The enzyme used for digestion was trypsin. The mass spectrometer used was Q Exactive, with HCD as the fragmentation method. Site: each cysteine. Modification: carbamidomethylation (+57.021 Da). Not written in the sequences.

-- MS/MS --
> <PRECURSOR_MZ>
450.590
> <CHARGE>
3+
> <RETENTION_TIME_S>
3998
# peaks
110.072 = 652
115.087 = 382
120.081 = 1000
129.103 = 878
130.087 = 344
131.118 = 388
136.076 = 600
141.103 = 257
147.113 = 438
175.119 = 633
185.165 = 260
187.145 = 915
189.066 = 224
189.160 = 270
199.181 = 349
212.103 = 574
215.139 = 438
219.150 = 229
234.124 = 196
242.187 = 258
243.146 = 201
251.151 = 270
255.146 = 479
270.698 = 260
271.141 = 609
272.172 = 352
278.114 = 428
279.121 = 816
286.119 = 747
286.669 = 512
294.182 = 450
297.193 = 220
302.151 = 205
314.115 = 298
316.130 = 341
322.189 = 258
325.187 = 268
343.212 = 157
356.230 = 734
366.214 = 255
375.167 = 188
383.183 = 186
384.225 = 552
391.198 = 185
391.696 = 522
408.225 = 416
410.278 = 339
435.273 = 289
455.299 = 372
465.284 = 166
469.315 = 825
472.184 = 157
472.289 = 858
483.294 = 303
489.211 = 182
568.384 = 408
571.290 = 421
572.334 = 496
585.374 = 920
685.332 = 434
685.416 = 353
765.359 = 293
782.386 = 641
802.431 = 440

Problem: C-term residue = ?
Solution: Lysine, K.

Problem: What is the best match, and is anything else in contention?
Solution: LK[GG]LVPNYNFK
How sure: 0.99
Also possible: none close

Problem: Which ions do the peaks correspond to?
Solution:
- F immonium, 120.08
- y1-H2O, 129.10
- b3, 469.32
- b2, 356.23
- y6, 782.39
- Y immonium, 136.08
- y6^2+, 391.70
- y2, 294.18
- y1, 147.11
- y5, 685.33
- y4, 571.29
- y3, 408.23
- b4, 568.38
- internal K[GG]LV, 455.30
- y1-NH3, 130.09
- y6-NH3, 765.36
- internal PNY, 375.17
- y6-NH3^2+, 383.18
- y3-NH3, 391.20
- internal PNYN, 489.21
Another precursor seems to contribute: TLIHLFR (2+, m/z 450.28): y1 175.12, b2 215.14, y2 322.19, y3 435.27, b4 465.28, y4 572.33, y5 685.42